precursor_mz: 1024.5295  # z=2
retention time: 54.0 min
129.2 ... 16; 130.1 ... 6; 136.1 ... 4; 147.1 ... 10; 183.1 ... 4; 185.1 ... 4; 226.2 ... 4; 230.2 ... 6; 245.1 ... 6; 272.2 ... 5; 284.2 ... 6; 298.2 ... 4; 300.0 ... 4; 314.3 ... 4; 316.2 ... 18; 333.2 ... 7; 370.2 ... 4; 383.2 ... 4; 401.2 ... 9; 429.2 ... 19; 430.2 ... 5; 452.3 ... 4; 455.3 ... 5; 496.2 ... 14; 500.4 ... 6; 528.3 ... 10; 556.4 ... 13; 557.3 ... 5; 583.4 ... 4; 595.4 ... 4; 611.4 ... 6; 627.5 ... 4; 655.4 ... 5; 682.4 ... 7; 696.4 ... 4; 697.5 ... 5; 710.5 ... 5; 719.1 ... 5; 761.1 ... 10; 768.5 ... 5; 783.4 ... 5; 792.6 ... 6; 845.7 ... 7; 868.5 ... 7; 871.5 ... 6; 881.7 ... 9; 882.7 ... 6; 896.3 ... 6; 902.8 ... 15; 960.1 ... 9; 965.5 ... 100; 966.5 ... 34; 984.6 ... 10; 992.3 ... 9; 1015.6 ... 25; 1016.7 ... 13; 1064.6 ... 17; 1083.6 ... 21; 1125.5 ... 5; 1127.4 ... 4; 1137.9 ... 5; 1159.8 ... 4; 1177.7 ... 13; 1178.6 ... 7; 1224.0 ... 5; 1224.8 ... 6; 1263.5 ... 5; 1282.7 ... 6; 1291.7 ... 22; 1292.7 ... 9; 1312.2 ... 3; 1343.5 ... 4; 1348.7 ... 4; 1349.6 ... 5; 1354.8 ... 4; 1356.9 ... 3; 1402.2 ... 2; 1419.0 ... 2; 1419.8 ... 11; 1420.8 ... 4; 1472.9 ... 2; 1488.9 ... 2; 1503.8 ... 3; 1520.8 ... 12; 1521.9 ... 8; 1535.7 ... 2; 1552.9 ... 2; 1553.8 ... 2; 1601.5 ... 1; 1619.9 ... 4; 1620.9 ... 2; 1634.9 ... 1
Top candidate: EDALVTKNLVPGESVYGEK
Reliability: 99%
Modified residues: none
Monoisotopic mass: 2047.0474 Da
Error: -1.4 ppm
From protein: rRNA 2'-O-methyltransferase fibrillarin (FBL, P22087)
Taxon: Homo sapiens
Neutral mass: 2047.044 Da
Stretches of unproven order: G12-E13, G17-E18
Assignments: 965.5 y9 | 966.5 y9 isotope | 1015.6 parent-H2O 2+ | 1291.7 y12 | 1083.6 b10 | 429.2 b4 | 316.2 b3 | 1064.6 y10 | 129.2 y1-H2O | 902.8 y17 2+ | 496.2 y4 | 1177.7 y11 | 1520.8 y14 | 1419.8 y13 | 528.3 b5 | 984.6 b9 | 761.1 y14 2+ | 147.1 y1 | 960.1 y18 2+ | 1292.7 y12 isotope | 401.2 a4 | 1521.9 y14 isotope | 868.5 y8 | 682.4 y6 | 333.2 y3 | 1178.6 y11 isotope | 500.4 a5 | 871.5 b8 | 611.4 b6-H2O | 245.1 b2 | 710.5 y13 2+ | 430.2 b4 isotope | 1348.7 b13-H2O | 1420.8 y13 isotope | 595.4 y5 | 298.2 b3-H2O | 1619.9 y15 | 136.1 immonium Y | 1503.8 y14-NH3 | 1620.9 y15 isotope | 1552.9 b15 | 1553.8 b15 isotope

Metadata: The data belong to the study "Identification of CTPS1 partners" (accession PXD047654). The sample was taken from Homo sapiens. Experimental condition: strain: HEK293T; material: cells; extract: GFP-Trap immunoprecipitate, on-bead tryptic digest. The digesting enzyme was trypsin. The spectra come from Orbitrap Fusion, and fragmentation was by HCD. Fragment tolerance: 0.5 m/z.